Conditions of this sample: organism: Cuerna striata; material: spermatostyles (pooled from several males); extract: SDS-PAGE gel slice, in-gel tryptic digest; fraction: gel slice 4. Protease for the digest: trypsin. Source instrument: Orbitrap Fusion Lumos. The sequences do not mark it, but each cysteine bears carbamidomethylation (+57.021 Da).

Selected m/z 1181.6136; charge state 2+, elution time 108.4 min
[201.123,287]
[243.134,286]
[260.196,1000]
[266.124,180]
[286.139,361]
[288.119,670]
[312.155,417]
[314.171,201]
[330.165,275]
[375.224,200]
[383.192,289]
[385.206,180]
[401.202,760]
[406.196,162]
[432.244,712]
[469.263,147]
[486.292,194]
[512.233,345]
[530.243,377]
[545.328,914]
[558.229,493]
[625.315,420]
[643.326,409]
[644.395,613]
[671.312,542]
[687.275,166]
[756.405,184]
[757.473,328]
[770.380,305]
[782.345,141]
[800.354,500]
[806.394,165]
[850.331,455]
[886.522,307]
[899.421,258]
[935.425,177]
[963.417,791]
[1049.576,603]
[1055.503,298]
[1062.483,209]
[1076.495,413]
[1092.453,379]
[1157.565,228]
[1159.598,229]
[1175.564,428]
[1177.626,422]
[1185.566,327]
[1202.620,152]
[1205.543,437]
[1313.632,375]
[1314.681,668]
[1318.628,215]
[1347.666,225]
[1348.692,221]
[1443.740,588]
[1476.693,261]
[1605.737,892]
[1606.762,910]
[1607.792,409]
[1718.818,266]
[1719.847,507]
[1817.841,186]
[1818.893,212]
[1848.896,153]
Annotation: 260.196 y2, 375.224 y3, 432.244 y4, 545.328 y5, 644.395 y6, 757.473 y7, 886.522 y8, 1049.576 y9, 1443.740 y12, 201.123 b2, 330.165 b3, 401.202 b4, 643.326 b6, 756.405 b7, 1185.566 b10, 1313.632 b11, 1476.693 b12, 1605.737 b13, 1718.818 b14, 312.155 b3-H2O, 383.192 b4-H2O, 625.315 b6-H2O, 243.134 int LE, 266.124 int HQ, 286.139 int LGD, 288.119 int SEA, 314.171 int EAL, 385.206 int VLGD, 406.196 int ELY, 558.229 int YEHQ
Proposed peptides:
1. LSEALELYEHQYEIVLGDLK - strong
Modified residues: none; Chemical formula: C108H168N24O35; Calculated monoisotopic mass: 2361.2104 Da; Explained intensity: 53%; Cleavages seen: 15 of 19; Neutral mass: 2361.213 Da; Residues whose order the peaks leave open: L1-S2, L5-E6, E9-H10, L19-K20